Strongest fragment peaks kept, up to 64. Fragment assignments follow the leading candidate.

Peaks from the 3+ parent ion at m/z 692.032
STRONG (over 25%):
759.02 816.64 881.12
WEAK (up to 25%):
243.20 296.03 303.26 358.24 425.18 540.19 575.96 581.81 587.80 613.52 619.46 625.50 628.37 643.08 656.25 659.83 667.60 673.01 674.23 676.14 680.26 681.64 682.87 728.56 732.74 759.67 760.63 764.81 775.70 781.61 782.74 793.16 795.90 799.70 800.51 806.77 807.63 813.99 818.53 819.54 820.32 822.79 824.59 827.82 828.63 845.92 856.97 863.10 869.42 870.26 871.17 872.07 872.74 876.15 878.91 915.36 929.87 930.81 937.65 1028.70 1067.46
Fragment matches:
* 816.64 = y14(2+)
* 881.12 = y15(2+)
* 759.02 = y13(2+)
* 625.50 = y16(3+)
* 937.65 = y16(2+)
* 872.07 = y15-18(2+)
* 619.46 = y11-18(2+) or y16-18(3+)
* 540.19 = b5-18
* 425.18 = b4-18
* 303.26 = y2
* 1028.70 = y9
ID: EALEDFNQVLAAELLDKR
Confidence: 90%
Modifications: none
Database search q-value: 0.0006
Neutral mass: 2073.074 Da
Order not fixed by the main ion series: E1-A2, F6-V9, L10-D16, K17-R18

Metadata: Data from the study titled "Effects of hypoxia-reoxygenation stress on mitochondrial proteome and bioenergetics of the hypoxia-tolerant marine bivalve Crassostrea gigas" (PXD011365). The sample was sourced from Magallana gigas. Experimental condition: material: gill mitochondria. Cleaved with trypsin. Precursors were fragmented using CID. Low-resolution MS/MS; allow 0.5 m/z on fragment masses.